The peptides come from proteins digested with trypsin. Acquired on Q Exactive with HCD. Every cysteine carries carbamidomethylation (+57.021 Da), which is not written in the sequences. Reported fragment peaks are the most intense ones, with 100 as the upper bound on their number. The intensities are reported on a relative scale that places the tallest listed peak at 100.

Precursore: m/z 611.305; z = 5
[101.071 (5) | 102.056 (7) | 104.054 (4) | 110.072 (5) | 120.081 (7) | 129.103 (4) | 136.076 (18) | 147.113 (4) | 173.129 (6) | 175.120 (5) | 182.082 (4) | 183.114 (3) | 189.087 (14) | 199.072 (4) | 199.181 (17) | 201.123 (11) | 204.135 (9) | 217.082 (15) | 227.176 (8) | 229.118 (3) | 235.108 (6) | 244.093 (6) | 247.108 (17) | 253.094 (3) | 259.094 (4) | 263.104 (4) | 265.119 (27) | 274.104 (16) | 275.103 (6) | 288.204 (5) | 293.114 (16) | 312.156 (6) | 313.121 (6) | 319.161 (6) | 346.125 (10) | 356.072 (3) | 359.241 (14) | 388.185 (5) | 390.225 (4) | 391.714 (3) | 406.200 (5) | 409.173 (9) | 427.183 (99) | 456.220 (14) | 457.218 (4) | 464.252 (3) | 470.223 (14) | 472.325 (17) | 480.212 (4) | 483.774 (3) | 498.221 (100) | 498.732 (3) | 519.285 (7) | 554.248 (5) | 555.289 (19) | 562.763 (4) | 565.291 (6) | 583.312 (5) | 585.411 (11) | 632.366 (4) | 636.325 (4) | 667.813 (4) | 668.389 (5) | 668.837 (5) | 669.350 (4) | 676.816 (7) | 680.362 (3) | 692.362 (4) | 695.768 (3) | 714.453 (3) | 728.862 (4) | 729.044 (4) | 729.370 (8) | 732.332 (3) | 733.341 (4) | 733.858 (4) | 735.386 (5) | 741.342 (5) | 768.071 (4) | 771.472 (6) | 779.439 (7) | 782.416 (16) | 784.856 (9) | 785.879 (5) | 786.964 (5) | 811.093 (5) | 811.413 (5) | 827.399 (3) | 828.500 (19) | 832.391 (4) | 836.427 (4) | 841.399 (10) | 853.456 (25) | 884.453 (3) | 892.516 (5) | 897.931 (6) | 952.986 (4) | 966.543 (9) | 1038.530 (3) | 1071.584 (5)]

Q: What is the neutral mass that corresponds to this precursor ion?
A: It comes to 3051.489 Da, via (m/z − 1.00728) × 5.

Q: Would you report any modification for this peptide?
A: No.

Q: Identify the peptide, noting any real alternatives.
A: EYLSEEVQAVHAHTTYDLIANIVHDGK - 0.99

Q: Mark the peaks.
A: [(147.113, "y_1"), (204.135, "y_2"), (319.161, "y_3"), (456.220, "y_4"), (555.289, "y_5"), (782.416, "y_7"), (391.714, "y_7 2+"), (853.456, "y_8"), (966.543, "y_9"), (483.774, "y_9 2+"), (884.453, "y_16 2+"), (952.986, "y_17 2+"), (692.362, "y_19 3+"), (768.071, "y_21 3+"), (811.093, "y_22 3+"), (293.114, "b_2"), (406.200, "b_3"), (129.103, "y_1-H2O"), (836.427, "y_8-NH3"), (275.103, "b_2-H2O"), (388.185, "b_3-H2O"), (102.056, "a_1"), (265.119, "a_2"), (346.125, "internal SEE"), (101.071, "imm(Q)"), (110.072, "imm(H)"), (136.076, "imm(Y)")]